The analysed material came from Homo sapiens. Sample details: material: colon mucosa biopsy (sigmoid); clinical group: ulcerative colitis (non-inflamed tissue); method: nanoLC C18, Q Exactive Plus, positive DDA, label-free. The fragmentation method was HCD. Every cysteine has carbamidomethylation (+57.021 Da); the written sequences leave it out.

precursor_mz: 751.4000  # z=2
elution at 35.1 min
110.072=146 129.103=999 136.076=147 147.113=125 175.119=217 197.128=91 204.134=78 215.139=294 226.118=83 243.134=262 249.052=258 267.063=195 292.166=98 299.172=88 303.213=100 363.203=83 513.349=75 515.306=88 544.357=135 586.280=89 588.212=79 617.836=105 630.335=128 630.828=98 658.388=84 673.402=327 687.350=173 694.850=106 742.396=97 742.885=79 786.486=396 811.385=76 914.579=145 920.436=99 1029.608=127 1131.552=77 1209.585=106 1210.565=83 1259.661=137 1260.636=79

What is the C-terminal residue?
Lysine, written K.

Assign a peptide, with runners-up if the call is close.
LEDDDKLEQIRK
Match confidence: firm

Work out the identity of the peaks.
* 129.103 = y1-H2O
* 147.113 = y1
* 215.139 = a2
* 243.134 = b2
* 303.213 = y2
* 515.306 = y8++
* 544.357 = y4
* 588.212 = b5
* 630.335 = y10++
* 673.402 = y5
* 694.850 = y11++
* 742.396 = parent-H2O++
* 742.885 = parent-NH3++
* 786.486 = y6
* 811.385 = b7-H2O
* 914.579 = y7
* 1029.608 = y8
* 1259.661 = y10

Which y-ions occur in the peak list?
y1, y2, y4, y5, y6, y7, y8, y10 and y11.